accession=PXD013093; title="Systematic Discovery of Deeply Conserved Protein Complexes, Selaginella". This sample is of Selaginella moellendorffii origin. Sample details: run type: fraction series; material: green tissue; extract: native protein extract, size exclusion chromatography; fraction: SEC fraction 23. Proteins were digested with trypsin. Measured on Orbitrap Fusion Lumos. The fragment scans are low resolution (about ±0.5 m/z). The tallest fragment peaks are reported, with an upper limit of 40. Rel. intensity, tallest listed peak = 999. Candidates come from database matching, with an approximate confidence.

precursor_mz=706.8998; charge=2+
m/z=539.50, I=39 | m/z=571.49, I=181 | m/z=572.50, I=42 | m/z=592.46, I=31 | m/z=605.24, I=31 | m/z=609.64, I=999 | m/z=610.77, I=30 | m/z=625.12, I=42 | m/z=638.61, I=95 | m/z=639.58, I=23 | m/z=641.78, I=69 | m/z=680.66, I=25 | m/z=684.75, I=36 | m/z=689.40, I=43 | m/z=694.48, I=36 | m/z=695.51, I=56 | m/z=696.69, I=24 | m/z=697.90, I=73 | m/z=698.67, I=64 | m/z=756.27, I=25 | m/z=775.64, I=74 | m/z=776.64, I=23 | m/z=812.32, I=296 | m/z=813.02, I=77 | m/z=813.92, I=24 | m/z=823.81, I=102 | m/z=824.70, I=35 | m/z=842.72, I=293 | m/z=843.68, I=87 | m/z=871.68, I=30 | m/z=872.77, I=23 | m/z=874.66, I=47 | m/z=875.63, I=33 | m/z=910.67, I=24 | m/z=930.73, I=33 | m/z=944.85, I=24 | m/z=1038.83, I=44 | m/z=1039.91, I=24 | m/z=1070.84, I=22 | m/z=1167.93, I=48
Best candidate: RVSPVVGFPVENL (very strong)
Modifications: none; Elemental formula: C65H105N17O18; Monoisotopic mass: 1411.7823 Da; Precursor error: +1.9 ppm; Explained intensity: 32%; Bond coverage: 6 of 12; Observed mass: 1411.785 Da; Residues the ladder does not order: R1-S3, P4-V5, G7-F8, P9-V10, N12-L13
Peak identities:
| m/z | ion |
|---|---|
| 842.72 | b8 |
| 571.49 | y5 |
| 638.61 | b6 |
| 843.68 | b8 isotope |
| 775.64 | y7 |
| 1167.93 | b11 |
| 874.66 | y8 |
| 1038.83 | b10 |
| 572.50 | y5 isotope |
| 539.50 | b5 |
| 875.63 | y8 isotope |
| 1039.91 | b10 isotope |
| 639.58 | b6 isotope |
| 776.64 | y7 isotope |
| 1070.84 | y10 |